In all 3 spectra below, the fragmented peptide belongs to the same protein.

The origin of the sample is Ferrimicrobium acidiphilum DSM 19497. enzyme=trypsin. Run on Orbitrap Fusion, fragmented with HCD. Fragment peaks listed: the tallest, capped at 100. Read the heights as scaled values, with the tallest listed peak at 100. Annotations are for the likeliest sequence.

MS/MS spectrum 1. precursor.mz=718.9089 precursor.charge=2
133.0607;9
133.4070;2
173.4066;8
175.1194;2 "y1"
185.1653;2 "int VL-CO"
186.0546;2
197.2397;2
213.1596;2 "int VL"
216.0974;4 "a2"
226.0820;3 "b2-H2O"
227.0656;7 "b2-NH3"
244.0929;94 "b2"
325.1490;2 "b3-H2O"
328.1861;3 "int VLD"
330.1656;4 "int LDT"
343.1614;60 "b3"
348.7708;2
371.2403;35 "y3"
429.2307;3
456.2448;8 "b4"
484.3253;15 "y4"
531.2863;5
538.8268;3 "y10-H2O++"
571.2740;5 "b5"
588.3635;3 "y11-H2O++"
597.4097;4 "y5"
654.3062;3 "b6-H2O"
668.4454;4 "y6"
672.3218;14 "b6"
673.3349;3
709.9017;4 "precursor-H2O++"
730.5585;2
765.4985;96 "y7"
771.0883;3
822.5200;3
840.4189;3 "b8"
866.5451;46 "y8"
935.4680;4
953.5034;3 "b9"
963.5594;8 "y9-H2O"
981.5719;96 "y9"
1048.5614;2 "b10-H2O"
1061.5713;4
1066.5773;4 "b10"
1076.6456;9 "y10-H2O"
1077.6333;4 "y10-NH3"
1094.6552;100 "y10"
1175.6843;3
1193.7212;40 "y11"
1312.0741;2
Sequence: DQVLDTPALLPVR
Chance of being right: 99%

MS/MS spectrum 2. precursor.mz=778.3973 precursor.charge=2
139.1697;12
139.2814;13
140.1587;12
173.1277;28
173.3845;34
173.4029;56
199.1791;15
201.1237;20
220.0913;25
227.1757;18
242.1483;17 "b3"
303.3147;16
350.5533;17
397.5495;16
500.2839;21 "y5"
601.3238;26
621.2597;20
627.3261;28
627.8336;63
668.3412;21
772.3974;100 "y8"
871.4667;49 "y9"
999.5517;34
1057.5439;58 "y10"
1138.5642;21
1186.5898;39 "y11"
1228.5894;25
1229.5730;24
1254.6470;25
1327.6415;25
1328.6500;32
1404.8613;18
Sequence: GALQEWVGNTGPAQK
Chance of being right: 99%

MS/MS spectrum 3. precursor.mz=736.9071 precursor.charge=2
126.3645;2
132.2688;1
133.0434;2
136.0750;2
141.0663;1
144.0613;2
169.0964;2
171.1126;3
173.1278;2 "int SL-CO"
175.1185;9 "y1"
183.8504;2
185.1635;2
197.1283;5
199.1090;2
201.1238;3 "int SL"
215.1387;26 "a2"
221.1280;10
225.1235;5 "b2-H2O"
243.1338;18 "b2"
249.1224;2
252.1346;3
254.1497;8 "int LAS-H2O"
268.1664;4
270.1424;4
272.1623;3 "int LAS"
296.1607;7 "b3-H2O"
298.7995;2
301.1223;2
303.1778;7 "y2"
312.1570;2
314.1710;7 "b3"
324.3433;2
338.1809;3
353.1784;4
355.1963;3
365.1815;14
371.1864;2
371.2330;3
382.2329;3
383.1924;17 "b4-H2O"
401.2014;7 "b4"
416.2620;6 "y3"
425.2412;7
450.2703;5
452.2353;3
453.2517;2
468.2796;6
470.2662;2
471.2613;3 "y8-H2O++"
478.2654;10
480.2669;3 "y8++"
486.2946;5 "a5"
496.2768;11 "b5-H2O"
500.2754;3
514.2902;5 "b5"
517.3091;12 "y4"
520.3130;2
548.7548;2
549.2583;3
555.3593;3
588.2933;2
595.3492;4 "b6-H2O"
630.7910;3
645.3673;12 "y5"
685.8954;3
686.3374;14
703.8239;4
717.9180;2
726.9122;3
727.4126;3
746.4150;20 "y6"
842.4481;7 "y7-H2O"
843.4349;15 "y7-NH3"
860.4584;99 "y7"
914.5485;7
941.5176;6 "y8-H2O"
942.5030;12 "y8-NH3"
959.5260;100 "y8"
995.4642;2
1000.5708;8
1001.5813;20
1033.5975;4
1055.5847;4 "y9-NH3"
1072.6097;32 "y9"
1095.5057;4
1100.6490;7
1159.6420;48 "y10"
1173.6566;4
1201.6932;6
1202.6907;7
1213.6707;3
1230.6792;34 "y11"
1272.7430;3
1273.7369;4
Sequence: ELASLVNTQTIQR
Chance of being right: 99%

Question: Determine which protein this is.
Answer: phosphoribosylaminoimidazolesuccinocarboxamide synthase (purC1, A0A0D8FWD6).

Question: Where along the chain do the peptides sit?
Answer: DQVLDTPALLPVR (135-147), ELASLVNTQTIQR (161-173), GALQEWVGNTGPAQK (238-252).

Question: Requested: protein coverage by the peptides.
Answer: 41 out of 302 residues (14%).